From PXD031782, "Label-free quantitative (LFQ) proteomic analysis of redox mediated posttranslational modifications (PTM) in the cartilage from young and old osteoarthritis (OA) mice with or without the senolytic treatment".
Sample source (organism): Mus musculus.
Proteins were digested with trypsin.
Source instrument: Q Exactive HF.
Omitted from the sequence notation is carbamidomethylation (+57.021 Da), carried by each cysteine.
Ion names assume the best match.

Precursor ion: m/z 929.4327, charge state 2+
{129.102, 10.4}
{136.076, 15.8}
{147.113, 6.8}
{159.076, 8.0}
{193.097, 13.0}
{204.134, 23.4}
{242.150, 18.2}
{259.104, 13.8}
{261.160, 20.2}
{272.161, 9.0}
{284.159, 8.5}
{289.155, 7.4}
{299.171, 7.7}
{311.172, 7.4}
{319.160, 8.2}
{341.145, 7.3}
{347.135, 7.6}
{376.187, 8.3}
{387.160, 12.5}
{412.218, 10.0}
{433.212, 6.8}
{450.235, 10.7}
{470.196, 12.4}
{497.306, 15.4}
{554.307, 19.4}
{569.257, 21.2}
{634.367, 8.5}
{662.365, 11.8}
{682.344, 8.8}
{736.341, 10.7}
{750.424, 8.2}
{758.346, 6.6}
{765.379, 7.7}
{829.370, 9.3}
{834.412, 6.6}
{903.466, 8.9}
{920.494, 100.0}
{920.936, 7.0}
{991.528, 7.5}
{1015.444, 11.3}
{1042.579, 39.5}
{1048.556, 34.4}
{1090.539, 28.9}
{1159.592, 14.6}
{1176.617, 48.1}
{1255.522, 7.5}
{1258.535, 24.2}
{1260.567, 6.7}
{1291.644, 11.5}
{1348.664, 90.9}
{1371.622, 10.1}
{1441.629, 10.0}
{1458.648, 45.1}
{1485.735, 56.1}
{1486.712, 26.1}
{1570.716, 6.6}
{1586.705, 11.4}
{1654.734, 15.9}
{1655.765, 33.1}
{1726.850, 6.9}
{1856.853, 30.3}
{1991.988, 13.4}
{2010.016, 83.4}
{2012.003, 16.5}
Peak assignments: none
Peptide call: unassigned